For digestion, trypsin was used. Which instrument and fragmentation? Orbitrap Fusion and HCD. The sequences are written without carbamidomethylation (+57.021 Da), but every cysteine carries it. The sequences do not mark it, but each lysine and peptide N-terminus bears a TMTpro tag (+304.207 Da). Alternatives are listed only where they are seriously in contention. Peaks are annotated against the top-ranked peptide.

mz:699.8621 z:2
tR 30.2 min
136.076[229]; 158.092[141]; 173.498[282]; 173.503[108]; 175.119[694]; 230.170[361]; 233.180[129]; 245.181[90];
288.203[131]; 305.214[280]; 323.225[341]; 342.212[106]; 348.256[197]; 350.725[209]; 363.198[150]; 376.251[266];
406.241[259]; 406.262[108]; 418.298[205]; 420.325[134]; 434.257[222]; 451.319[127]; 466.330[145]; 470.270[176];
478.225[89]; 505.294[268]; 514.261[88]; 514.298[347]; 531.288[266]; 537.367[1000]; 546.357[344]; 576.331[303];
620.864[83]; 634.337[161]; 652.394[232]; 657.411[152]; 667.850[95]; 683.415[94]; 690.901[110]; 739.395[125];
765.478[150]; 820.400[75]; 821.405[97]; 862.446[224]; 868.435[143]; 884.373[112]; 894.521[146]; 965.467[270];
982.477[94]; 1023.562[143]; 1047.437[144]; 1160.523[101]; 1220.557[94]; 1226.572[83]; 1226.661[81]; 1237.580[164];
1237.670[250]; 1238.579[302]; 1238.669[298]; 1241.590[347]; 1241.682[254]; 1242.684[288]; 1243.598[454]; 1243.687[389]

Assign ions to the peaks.
- y1, 175.119
- b3, 576.331
- tag ion, 305.214
- y8, 965.467
- b2, 505.294
- y4, 531.288
- imm. Y, 136.076
- b1, 434.257
- b5, 868.435
- y1-NH3, 158.092
- b4, 739.395
- a1, 406.262
- b6, 982.477
- y4-NH3, 514.261

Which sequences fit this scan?
1. EAAYENLER (0.99)

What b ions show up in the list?
b1, b2, b3, b4, b5 and b6.

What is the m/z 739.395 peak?
m/z 739.395 represents b4, namely the first 4 residues (EAAY), charge 1+.

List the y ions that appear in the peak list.
y1, y4 and y8.